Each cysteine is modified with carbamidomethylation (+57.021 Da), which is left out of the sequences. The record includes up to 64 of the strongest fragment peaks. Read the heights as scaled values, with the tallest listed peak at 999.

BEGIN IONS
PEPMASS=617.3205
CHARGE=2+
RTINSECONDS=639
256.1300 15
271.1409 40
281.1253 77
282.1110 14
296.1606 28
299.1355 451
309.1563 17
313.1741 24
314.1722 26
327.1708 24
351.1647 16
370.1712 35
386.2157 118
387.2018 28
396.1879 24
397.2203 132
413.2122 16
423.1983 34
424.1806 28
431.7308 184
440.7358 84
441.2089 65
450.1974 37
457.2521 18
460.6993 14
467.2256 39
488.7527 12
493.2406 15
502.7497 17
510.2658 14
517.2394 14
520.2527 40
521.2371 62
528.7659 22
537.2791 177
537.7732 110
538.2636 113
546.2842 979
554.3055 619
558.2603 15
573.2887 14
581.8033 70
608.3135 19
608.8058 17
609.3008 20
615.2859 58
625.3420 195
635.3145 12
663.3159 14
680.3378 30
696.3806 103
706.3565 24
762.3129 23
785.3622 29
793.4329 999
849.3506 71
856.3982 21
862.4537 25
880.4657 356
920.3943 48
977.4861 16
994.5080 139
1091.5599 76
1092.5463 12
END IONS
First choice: APNSPAAAPAPGGR - 98%
Mods: none | Elemental formula: C52H84N18O17 | Mass error: +0.2 ppm | Backbone bonds with an ion: 8 of 13 | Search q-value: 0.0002 | Source protein: Thioredoxin (BHS09_15600, A0AAE6KWU0) | Organism: Myxococcus xanthus | Measured neutral mass: 1232.626 Da | Order taken from the database: P2-S4, P11-R14
Fragment matches: y4 (386.2157) | y5 (457.2521) | y6 (554.3055) | y7 (625.3420) | y7++ (313.1741) | y8 (696.3806) | y13++ (581.8033) | b4 (370.1712) | b5 (467.2256) | b6 (538.2636) | b7 (609.3008) | b8 (680.3378) | y6-NH3 (537.2791) | y13-NH3++ (573.2887) | b5-NH3 (450.1974) | b6-H2O (520.2527) | b6-NH3 (521.2371) | b8-NH3 (663.3159) | a6 (510.2658) | prec-H2O++ (608.3135) | prec-NH3++ (608.8058) | internal SPA (256.1300) | internal PNS-H2O (281.1253) | internal PNS (299.1355) | internal PNSP (396.1879)

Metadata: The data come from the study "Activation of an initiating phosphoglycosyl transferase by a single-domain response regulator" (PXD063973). The sample was obtained from Myxococcus xanthus DK 1622. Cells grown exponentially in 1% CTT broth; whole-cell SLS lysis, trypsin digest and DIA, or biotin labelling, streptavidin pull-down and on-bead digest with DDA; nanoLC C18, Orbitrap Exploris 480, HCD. Digestion protease: trypsin. For these measurements the instrument was Orbitrap Exploris 480 and fragmentation was done by HCD.